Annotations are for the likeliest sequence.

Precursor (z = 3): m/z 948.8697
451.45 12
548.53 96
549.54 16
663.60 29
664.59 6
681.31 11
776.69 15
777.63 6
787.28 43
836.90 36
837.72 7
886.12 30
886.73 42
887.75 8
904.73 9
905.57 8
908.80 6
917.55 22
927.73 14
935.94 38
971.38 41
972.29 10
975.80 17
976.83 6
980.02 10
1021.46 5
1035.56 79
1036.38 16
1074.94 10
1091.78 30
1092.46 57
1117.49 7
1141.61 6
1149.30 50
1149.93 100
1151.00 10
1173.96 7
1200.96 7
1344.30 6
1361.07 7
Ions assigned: y2 at 548.53, b16^2+ at 1035.56, b18^2+ at 1149.30, b11^2+ at 787.28, b15^2+ at 971.38, b14^2+ at 935.94, b12^2+ at 836.90, b17^2+ at 1091.78, b13^2+ at 886.12, y3 at 663.60, y6 at 975.80, y2 isotope at 549.54, y4 at 776.69, y1 at 451.45, b9^2+ at 681.31, y7 at 1074.94, y5 at 904.73, b9 at 1361.07, y8 at 1173.96, b8 at 1200.96, y3 isotope at 664.59, y4 isotope at 777.63, y6 isotope at 976.83
Candidate peptides: {"[TMTpro]-RVQIEAAQC[Carbamidomethyl]PDVVVAQIDPK[TMTpro]": "99%"}
Monoisotopic mass: 2843.5824 Da
Share of listed intensity explained: 64%
Bond coverage: 11 of 19
Protein: Gem-associated protein 2 (GEMIN2, O14893)
Location: 55-74
Taxon: Homo sapiens
Measured neutral mass: 2843.587 Da
Stretches of unproven order: R1-Q8, P10-D11

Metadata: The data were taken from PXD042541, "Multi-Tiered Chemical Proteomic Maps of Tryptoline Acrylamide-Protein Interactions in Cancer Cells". The sample comes from Homo sapiens. Sample details: strain: Ramos; material: cells. The protein sample was treated with trypsin for digestion. Which fragmentation method? CID. MS2 resolution: low (0.5 m/z tolerance).